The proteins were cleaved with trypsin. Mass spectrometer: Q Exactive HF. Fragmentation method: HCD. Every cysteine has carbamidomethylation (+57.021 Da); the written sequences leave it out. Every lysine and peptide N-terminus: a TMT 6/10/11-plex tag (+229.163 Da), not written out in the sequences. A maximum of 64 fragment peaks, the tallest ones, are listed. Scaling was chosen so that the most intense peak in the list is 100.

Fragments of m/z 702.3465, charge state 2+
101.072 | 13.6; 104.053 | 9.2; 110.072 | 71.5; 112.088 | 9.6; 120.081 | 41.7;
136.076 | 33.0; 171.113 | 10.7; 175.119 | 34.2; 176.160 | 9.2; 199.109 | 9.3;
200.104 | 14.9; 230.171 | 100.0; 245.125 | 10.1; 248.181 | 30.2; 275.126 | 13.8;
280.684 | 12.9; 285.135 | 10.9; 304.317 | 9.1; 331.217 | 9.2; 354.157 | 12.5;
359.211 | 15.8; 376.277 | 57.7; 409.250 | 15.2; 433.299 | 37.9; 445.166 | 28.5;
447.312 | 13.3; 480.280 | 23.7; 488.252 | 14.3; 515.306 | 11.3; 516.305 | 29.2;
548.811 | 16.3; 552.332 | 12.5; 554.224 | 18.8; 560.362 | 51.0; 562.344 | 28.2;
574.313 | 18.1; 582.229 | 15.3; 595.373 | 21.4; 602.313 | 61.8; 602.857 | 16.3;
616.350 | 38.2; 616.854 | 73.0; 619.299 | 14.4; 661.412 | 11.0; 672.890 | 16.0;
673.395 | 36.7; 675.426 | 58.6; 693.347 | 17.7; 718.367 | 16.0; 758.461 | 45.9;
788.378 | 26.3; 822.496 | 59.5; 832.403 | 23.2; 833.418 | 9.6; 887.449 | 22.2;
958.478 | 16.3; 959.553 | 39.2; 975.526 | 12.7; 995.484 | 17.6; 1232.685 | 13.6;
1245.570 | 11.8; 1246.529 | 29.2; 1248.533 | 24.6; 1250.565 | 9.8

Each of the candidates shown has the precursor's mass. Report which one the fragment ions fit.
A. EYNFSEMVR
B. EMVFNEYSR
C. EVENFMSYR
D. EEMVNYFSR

Choose D, EEMVNYFSR. Matching b and y ions: 2 for A, 2 for B, 2 for C and 7 for D.

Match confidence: almost certain
Assigned peaks:
104.053	immonium M
112.088	immonium R-NH3
120.081	immonium F
136.076	immonium Y
175.119	y1
230.171	cleaved tag
245.125	y2-NH3
331.217	a1
359.211	b1
488.252	b2
619.299	b3
693.347	prec-H2O^2
718.367	b4
832.403	b5
995.484	b6